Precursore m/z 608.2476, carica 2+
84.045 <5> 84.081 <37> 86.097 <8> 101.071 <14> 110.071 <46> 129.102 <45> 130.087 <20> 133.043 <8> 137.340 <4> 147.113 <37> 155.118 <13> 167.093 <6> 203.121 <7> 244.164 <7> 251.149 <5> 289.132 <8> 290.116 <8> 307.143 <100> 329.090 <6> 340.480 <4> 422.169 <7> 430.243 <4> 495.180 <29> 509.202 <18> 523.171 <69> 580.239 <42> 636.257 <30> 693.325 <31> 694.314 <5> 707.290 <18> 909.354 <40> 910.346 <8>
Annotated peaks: 84.081 imm K-NH3; 86.097 imm L/I; 110.071 imm H; 129.102 y1-H2O; 130.087 y1-NH3; 133.043 imm C(cam); 147.113 y1; 251.149 internal-HI; 289.132 y2-H2O; 290.116 y2-NH3; 307.143 y2; 329.090 b4; 422.169 y3; 509.202 y4; 523.171 b6; 580.239 y5; 636.257 b7; 693.325 y6; 707.290 b8; 909.354 b10
Best match: C(+39.99)GGAGHIASDC(+57.02)K [more likely than not]

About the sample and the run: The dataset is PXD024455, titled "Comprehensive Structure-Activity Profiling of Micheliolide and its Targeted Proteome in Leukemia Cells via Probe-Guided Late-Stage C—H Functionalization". The sample originates from Homo sapiens. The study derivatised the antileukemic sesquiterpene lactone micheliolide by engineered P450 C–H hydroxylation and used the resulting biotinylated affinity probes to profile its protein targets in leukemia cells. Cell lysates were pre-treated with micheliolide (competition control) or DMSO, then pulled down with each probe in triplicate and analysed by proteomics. Sample details: strain: M9-ENL1; material: cell lysate; extract: neutravidin pull-down with biotinylated micheliolide probe. Enzymatic digestion was performed using trypsin. Acquisition details: instrument Q Exactive Plus, fragmentation HCD.